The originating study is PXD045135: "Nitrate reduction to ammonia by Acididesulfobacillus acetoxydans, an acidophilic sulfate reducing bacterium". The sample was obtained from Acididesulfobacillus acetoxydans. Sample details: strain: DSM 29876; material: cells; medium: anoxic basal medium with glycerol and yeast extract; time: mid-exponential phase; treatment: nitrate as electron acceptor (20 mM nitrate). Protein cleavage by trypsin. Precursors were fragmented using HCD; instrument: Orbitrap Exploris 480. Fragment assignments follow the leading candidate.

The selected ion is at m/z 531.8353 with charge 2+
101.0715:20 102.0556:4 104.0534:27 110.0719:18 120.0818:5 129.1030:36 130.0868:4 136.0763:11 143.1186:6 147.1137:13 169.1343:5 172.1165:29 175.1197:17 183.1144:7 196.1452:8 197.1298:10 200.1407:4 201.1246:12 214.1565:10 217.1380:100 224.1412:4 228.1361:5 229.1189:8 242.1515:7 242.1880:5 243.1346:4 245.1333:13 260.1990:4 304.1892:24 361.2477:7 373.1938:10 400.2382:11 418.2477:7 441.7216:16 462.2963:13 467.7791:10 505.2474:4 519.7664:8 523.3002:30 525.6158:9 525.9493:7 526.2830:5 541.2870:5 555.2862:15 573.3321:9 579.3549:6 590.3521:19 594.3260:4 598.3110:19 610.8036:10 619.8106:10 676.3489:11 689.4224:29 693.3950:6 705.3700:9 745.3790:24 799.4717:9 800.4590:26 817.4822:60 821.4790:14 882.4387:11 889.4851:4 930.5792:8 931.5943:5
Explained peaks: 102.0556: imm E, 120.0818: imm F, 129.1030: y1-H2O, 130.0868: y1-NH3, 147.1137: y1, 242.1880: b2, 400.2382: b7-H2O++, 799.4717: b7-H2O, 800.4590: b7-NH3, 817.4822: b7, 821.4790: y7
Candidate: IKTFVVEVK
Estimated confidence: probable
Runners-up: none
Mods: none; Elemental formula: C51H87N11O13; Calculated mass: 1061.6485 Da; Intensity explained: 21%; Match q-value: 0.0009; Measured neutral mass: 1061.656 Da